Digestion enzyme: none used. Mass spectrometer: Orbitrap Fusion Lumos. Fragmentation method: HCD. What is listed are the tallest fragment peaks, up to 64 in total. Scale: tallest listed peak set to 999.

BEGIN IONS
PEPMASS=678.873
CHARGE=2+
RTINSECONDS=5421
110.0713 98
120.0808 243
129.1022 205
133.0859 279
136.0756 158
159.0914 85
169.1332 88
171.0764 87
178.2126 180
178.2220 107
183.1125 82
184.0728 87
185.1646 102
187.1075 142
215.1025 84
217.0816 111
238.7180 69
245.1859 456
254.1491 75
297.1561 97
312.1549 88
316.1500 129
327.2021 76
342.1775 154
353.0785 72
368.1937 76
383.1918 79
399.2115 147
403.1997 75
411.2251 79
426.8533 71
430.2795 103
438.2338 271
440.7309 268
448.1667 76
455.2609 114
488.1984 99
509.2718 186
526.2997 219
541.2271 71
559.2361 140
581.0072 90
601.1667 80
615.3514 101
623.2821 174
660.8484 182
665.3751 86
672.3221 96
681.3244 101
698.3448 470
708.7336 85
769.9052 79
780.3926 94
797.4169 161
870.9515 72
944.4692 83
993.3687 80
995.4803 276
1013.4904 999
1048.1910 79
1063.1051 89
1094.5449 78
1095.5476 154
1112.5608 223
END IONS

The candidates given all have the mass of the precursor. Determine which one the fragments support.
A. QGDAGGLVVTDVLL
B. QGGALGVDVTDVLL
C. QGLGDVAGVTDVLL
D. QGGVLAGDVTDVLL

Chosen: D (QGGVLAGDVTDVLL).

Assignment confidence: 99%
What each peak is:
mz,ion
245.1859,y2
342.1775,b4
455.2609,b5
526.2997,b6
698.3448,b8
797.4169,b9
1013.4904,b11
1112.5608,b12
438.2338,b5-NH3
509.2718,b6-NH3
681.3244,b8-NH3
780.3926,b9-NH3
995.4803,b11-H2O
1094.5449,b12-H2O
187.1075,int(DV-CO)
215.1025,int(DV)
217.0816,int(TD)
316.1500,int(DVT)
327.2021,int(GGVL)